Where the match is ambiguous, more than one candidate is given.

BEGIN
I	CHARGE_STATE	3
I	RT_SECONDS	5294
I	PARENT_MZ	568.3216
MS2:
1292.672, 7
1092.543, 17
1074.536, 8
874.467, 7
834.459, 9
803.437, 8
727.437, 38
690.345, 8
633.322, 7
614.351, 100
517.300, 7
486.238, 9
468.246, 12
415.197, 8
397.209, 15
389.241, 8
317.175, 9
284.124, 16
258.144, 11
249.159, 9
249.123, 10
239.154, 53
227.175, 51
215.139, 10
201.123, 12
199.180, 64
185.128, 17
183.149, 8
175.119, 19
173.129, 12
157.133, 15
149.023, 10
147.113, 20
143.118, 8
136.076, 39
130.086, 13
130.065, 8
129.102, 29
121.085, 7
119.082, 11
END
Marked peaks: 147.113 (y(1)), 389.241 (y(3)), 834.459 (y(7)), 1092.543 (y(9)), 1292.672 (y(11)), 185.128 (b(2)), 129.102 (y(1)-H2O), 130.086 (y(1)-NH3), 258.144 (y(2)-H2O), 1074.536 (y(9)-H2O), 157.133 (a(2))
Candidate: IAILTVEESKTELEK [90%]
Chemical formula: C75H131N17O27; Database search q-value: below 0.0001; Source protein: Signal recognition particle subunit SRP68 (G4VPU6); Protein positions: 268-282; Neutral mass: 1701.943 Da

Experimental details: The sample was obtained from Schistosoma mansoni. Sample conditions: material: male head; time: adult, 45 days after mouse infection; sex: male. Proteins were cut into peptides with trypsin.